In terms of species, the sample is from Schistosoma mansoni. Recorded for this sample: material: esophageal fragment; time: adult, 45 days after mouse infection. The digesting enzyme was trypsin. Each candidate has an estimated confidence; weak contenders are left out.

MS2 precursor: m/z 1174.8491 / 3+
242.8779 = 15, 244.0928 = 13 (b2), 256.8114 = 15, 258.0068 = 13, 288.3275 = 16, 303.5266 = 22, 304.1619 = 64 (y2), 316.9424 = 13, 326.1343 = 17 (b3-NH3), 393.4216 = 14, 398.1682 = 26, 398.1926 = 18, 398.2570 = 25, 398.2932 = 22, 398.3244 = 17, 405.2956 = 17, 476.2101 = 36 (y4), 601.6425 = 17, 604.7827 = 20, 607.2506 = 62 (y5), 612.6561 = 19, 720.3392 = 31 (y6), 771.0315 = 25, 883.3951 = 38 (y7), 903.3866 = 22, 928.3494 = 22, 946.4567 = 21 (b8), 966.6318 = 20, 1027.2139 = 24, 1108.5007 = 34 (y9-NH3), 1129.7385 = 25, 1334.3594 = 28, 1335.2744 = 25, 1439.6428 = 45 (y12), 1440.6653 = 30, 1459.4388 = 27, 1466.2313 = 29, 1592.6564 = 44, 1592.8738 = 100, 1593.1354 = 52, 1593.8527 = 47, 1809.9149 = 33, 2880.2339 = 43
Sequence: NEVAQQYLFDASEAEAWMGEQELYLMGDER
How sure: 90%
Modified residues: none
Formula: C153H224N38O54S2
Calculated monoisotopic mass: 3521.5392 Da
Intensity explained: 29%
Bond coverage: 8 of 29
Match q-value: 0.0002
From protein: Spectrin beta chain (A0A3Q0KNV9)
Precursor neutral mass: 3521.525 Da
Order not fixed by the main ion series: N1-E2, V3-L8, F9-M18, G19-L23, G27-D28, E29-R30